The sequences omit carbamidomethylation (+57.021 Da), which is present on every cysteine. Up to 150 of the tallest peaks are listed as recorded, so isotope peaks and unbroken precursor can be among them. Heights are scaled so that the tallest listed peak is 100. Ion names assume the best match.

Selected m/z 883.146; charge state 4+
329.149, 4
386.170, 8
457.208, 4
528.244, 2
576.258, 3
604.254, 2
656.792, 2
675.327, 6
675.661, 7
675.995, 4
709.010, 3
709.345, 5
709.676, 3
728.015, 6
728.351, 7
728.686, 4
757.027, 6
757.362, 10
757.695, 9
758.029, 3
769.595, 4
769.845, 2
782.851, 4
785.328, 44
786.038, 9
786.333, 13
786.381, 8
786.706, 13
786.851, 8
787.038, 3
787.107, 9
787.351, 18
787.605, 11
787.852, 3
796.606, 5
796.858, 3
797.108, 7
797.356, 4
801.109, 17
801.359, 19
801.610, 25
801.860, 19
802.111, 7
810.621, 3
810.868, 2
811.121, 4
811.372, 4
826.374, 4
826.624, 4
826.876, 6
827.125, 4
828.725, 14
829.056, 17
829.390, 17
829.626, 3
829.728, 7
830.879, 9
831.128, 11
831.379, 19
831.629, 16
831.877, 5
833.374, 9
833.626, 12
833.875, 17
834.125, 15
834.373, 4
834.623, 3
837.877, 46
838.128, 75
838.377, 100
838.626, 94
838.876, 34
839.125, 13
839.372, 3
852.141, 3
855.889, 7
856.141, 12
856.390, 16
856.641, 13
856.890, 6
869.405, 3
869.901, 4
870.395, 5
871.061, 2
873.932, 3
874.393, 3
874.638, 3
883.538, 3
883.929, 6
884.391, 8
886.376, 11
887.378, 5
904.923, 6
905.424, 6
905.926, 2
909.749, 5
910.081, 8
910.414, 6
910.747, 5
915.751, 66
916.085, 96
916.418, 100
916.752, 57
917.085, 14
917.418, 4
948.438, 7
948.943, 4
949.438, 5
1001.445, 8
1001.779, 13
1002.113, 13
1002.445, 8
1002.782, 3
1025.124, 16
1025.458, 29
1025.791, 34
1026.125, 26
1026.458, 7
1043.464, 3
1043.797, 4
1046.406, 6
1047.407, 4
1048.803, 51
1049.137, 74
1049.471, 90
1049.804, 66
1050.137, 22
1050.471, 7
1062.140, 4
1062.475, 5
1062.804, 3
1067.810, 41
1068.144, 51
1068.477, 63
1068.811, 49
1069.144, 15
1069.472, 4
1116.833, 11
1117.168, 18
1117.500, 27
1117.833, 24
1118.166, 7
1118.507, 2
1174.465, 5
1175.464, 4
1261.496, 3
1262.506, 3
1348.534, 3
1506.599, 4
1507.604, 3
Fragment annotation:
329.149 y2
386.170 y3
457.208 y4
528.244 y5
604.254 PCAAGF internal
656.792 b11²⁺
675.327 b19³⁺
675.661 b19³⁺+i
675.995 b19³⁺+2i
709.010 b20³⁺
709.345 b20³⁺+i
709.676 b20³⁺+2i
728.015 b21³⁺
728.351 b21³⁺+i
728.686 b21³⁺+2i
757.027 b22³⁺
757.362 b22³⁺+i
757.695 b22³⁺+2i
758.029 b22³⁺+3i
785.328 y7
786.038 b23³⁺
786.333 y7+i
810.868 b15-H2O²⁺
811.372 b15-H2O²⁺+i
828.725 b24³⁺
829.056 b24³⁺+i
829.390 b24³⁺+2i
829.728 b24³⁺+3i
869.405 b16²⁺
869.901 b16²⁺+i
870.395 b16²⁺+2i
886.376 y8
887.378 y8+i
904.923 b17²⁺
905.424 b17²⁺+i
905.926 b17²⁺+2i
915.751 b26³⁺
916.085 b26³⁺+i
916.418 b26³⁺+2i
916.752 b26³⁺+3i
948.438 b18²⁺
948.943 b18²⁺+i
949.438 b18²⁺+2i
1001.445 b28³⁺
1001.779 b28³⁺+i
1002.113 b28³⁺+2i
1002.445 b28³⁺+3i
1025.124 b29³⁺
1025.458 b29³⁺+i
1025.791 b29³⁺+2i
1026.125 b29³⁺+3i
1046.406 y9
1047.407 y9+i
1048.803 b30³⁺
1049.137 b30³⁺+i
1049.471 b30³⁺+2i
1049.804 b30³⁺+3i
1067.810 b31³⁺
1068.144 b31³⁺+i
1068.477 b31³⁺+2i
1068.811 b31³⁺+3i
1116.833 b32³⁺
1117.168 b32³⁺+i
1117.500 b32³⁺+2i
1117.833 b32³⁺+3i
1174.465 y10
1175.464 y10+i
1261.496 y11
1262.506 y11+i
1348.534 y12
1506.599 y14
1507.604 y14+i
Leading candidate: SRYGGELCTKCPAGTVASKTGSSQCTPCAAGFY
Est. probability: 99%
Alternative assignments: nothing close
Mods: only the fixed ones
Backbone bonds with an ion: 17 of 32
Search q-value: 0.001
Precursor neutral mass: 3528.555 Da
Residues whose order the peaks leave open: S1-C11, P12-V16, P27-C28

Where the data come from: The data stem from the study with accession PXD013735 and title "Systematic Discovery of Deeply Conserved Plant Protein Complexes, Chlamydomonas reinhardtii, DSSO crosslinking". Biological source: Chlamydomonas reinhardtii. Native lysate fractionated on BioSep SEC-s-4000; fractions crosslinked with 0.5 mM DSSO for 1 h, ultrafiltered, reduced/alkylated, digested with trypsin or chymotrypsin, C18 desalted; Orbitrap Fusion Lumos, 135 min data-dependent MS2 (CID) and MS3 (HCD) crosslink method. Conditions of this sample: run type: fraction series; strain: UTEX 90; material: whole-cell native extract; treatment: DSSO crosslinking (0.5 mM, 1 hour); extract: size exclusion chromatography fraction of native extract; fraction: SEC fraction 6. The digest was prepared with chymotrypsin. How were the spectra acquired? On Orbitrap Fusion Lumos, using CID.